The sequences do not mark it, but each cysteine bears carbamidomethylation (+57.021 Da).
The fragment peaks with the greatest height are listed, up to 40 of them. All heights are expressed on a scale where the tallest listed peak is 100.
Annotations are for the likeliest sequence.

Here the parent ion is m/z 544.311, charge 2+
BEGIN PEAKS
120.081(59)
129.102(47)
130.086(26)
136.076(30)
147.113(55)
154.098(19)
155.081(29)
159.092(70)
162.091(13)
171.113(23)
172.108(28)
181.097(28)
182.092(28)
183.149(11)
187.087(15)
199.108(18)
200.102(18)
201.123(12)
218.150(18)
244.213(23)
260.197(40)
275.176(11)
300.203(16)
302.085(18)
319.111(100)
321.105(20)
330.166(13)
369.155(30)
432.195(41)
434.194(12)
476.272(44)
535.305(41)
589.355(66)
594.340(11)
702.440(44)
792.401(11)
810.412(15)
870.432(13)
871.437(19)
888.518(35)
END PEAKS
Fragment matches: 147.113 y1; 260.197 y2; 476.272 y4; 589.355 y5; 702.440 y6; 888.518 y7; 200.102 b2; 129.102 y1-H2O; 130.086 y1-NH3; 182.092 b2-H2O; 369.155 b3-NH3; 594.340 b5-H2O; 810.412 b7-H2O; 172.108 a2; 535.305 precursor-H2O²⁺; 201.123 int(LS); 330.166 int(LSE); 159.092 immonium W
Match: QAWLLSELK
Confidence: 0.99
Modified residues: none | Calculated mass: 1086.6073 Da | Bonds covered: 6 of 8 | Source protein: Saposin B-type domain-containing protein (EHI_096370, C4LWF0) | Residues: 649-657 | Residues the ladder does not order: Q1-A2, S6-E7

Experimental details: Source species: Entamoeba histolytica HM-1:IMSS. The sample: strain: HM-1:IMSS; material: trophozoites; genotype: HA-EhRacM overexpression; treatment: DSP crosslinking; medium: BIS medium; extract: anti-HA co-immunoprecipitation eluate. Digestion protease: trypsin. Instrument = Orbitrap Fusion Lumos.